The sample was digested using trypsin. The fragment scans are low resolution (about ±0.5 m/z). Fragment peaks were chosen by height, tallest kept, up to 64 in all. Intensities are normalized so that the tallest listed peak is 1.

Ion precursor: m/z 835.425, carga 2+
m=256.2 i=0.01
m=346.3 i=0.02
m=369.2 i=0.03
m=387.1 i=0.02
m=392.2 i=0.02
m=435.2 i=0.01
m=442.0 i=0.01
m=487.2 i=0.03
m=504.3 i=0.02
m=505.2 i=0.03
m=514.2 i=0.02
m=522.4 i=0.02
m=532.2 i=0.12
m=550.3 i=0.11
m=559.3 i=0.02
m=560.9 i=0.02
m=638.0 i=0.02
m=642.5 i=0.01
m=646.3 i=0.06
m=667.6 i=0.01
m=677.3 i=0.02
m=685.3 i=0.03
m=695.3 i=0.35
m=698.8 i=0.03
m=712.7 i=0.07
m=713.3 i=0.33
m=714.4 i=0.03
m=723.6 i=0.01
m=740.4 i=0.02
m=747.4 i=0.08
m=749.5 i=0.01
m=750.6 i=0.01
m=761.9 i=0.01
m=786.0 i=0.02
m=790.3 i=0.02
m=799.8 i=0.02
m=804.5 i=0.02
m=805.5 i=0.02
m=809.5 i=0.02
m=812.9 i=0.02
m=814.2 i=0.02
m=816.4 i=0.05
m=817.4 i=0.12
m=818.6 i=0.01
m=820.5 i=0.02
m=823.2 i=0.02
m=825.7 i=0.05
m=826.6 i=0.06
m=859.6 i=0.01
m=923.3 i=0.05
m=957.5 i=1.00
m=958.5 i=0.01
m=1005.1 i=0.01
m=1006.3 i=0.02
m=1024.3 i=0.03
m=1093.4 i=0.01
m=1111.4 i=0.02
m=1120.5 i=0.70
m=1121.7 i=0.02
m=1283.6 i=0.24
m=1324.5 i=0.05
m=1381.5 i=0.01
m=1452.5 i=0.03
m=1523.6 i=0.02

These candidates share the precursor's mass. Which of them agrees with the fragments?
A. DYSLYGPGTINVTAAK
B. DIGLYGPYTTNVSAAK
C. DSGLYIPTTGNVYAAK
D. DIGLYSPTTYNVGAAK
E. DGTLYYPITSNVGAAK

Answer: E

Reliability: 99%
Peaks accounted for:
369.2: b4-H2O
387.1: b4
532.2: b5-H2O
550.3: b5
559.3: y6
646.3: y7
685.3: a6
695.3: b6-H2O
698.8: y13^2+
713.3: b6
714.4: b6 iso1
747.4: y8
923.3: b8
957.5: y10
958.5: y10 iso1
1024.3: b9
1111.4: b10
1120.5: y11
1283.6: y12
1324.5: b12
1452.5: b14
1523.6: b15